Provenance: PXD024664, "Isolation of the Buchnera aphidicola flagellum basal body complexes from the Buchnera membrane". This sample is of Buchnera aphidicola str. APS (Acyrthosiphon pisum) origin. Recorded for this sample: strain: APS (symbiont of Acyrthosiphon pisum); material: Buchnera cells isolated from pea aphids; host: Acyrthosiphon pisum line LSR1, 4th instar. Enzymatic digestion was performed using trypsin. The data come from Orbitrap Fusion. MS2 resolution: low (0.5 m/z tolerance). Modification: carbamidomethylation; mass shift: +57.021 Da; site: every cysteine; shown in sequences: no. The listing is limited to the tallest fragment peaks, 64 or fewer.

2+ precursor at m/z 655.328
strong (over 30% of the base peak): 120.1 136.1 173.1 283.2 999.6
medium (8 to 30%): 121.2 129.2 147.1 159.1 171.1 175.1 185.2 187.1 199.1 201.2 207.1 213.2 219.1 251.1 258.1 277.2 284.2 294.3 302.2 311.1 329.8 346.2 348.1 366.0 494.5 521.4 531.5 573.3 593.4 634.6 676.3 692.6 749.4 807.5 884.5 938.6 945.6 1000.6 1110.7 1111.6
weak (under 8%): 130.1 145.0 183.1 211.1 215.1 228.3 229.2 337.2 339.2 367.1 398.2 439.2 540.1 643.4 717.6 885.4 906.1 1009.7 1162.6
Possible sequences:
1) FYDSYINIFK: 99%
PTMs: none; Share of listed intensity explained: 30%; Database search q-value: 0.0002; Source protein: Proline--tRNA ligase (proS, P57333); Residues: 177-186; Order not shown by the fragments: S4-Y5, N7-I8
Annotated peaks:
- 129.2: y1-18
- 136.1: imm(Y)
- 147.1: y1
- 277.2: y2-17
- 283.2: a2
- 294.3: y2
- 311.1: b2
- 398.2: a3
- 521.4: y4
- 634.6: y5
- 676.3: b5
- 884.5: y7
- 999.6: y8
- 1000.6: y8 isotope
- 1162.6: y9